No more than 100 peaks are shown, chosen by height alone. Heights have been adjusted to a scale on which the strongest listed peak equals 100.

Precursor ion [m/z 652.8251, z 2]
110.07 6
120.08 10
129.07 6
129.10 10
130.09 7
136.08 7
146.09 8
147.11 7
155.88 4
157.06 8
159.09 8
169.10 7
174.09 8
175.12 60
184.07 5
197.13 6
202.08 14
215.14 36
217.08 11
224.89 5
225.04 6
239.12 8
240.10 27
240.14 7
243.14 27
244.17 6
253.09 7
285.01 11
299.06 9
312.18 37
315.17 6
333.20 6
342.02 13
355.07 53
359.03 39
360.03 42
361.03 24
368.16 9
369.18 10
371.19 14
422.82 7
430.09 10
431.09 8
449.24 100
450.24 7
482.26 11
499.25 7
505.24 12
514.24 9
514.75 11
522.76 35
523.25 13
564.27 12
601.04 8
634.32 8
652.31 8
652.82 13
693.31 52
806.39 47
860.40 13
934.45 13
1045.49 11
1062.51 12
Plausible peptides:
1) LEQQLEDHHR: 99%
Modified residues: none | Error: +6.7 ppm | Share of listed intensity explained: 50% | Bond coverage: 8 of 9 | Source protein: Clusterin-associated protein 1 (CLUAP1, Q96AJ1) | Protein's organism: Homo sapiens | Measured neutral mass: 1303.636 Da | Stretches of unproven order: L1-E2
Interpreted peaks: Imm-H (110.07), y1 (175.12), a2 (215.14), b2 (243.14), int(DH) (253.09), y2 (312.18), b3 (371.19), y3 (449.24), y3 M+1 (450.24), b4 (499.25), y8-H2O^2 (522.76), y8-NH3^2 (523.25), y4 (564.27), prec^2 (652.82), y5 (693.31), y6 (806.39), y7 (934.45), y8-NH3 (1045.49), y8 (1062.51)

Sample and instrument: The sample originates from Homo sapiens. For these spectra the fragmentation method was HCD.